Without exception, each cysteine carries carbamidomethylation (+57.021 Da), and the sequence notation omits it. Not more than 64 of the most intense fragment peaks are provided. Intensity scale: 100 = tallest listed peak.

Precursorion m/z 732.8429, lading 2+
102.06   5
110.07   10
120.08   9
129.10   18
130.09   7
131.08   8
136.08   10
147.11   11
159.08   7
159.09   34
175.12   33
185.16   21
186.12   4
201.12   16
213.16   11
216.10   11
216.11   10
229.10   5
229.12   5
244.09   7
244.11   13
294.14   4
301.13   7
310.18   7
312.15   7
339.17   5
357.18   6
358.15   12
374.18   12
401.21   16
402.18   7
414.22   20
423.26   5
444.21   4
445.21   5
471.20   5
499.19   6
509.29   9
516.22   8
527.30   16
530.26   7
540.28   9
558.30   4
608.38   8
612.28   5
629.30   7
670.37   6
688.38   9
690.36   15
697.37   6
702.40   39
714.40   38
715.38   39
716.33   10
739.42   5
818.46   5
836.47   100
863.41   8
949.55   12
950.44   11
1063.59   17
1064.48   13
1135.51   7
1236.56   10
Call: EVTANSFWEPER (secure)
Mods: none
Calculated monoisotopic mass: 1463.6681 Da
Explained intensity: 24%
Backbone bonds with an ion: 8 of 11
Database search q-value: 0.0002
Order taken from the database: E1-V2, A4-N5, P10-E11
Peak labels: 159.09 = imm(W) | 175.12 = y1 | 201.12 = a2 | 401.21 = y3 | 1064.48 = b9 | 950.44 = y7 | 1236.56 = y10 | 716.33 = y5 | 120.08 = imm(F) | 863.41 = y6 | 312.15 = b3-H2O | 530.26 = y4 | 1135.51 = y9 | 229.12 = b2 | 102.06 = a1

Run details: The peptides result from digestion with trypsin. What were the spectra measured on? Q Exactive HF-X.